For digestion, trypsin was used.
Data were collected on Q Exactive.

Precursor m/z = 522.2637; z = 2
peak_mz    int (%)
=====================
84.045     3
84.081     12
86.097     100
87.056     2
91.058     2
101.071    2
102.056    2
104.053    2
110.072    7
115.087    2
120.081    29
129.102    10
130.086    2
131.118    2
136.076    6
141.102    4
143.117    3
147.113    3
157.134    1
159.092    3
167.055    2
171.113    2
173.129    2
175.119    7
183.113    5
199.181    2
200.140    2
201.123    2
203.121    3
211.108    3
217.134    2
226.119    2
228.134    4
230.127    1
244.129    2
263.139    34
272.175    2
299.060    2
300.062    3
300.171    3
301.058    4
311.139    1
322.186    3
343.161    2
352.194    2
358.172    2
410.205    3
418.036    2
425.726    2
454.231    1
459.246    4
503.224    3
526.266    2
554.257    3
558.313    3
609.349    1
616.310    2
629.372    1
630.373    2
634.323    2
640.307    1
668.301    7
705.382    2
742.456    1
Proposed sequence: INDKYFPF
Conf.: 80%
Observed mass: 1042.513 Da
Peak labels: 263.14 -> y2 | 410.21 -> y3 | 228.13 -> b2 | 343.16 -> b3 | 634.32 -> b5 | 211.11 -> b2-NH3 | 454.23 -> b4-NH3 | 616.31 -> b5-H2O | 200.14 -> a2 | 244.13 -> int. DK | 311.14 -> int. YF | 358.17 -> int. NDK | 554.26 -> int. DKYF | 84.08 -> imm K-NH3 | 86.10 -> imm L/I | 87.06 -> imm N | 120.08 -> imm F | 136.08 -> imm Y